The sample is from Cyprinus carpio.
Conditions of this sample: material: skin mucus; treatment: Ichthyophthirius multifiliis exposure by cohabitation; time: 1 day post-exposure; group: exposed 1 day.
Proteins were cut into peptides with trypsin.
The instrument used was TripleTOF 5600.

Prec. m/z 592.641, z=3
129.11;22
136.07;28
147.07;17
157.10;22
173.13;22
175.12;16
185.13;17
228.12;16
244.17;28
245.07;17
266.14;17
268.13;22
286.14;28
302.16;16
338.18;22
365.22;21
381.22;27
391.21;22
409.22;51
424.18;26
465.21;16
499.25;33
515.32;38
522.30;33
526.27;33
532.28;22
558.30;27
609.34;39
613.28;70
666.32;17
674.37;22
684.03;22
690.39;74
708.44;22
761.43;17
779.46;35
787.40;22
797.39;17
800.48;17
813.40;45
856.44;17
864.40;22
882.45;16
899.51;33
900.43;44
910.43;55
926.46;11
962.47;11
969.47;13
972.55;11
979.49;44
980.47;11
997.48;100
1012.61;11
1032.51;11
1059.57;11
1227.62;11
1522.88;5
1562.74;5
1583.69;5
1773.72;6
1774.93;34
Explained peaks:
mz,ion
613.28,y(5)
813.40,y(7)
900.43,y(8)
997.48,y(9)
499.25,y(9)^2
338.18,b(3)
409.22,b(4)
522.30,b(5)
609.34,b(6)
979.49,y(9)-18
980.47,y(9)-17
391.21,b(4)-18
690.39,b(7)-18
761.43,b(8)-18
381.22,b(8)-18^2
173.13,a(2)
185.13,internal AL
268.13,internal PST-18
286.14,internal PST
Likeliest peptide: SIHALSVAPSTVSDYTK
Estimated confidence: 99%
Modified residues: none
Molecular formula: C78H126N20O27
Calculated monoisotopic mass: 1774.9101 Da
Cleavages seen: 8 of 16
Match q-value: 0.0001
Observed mass: 1774.901 Da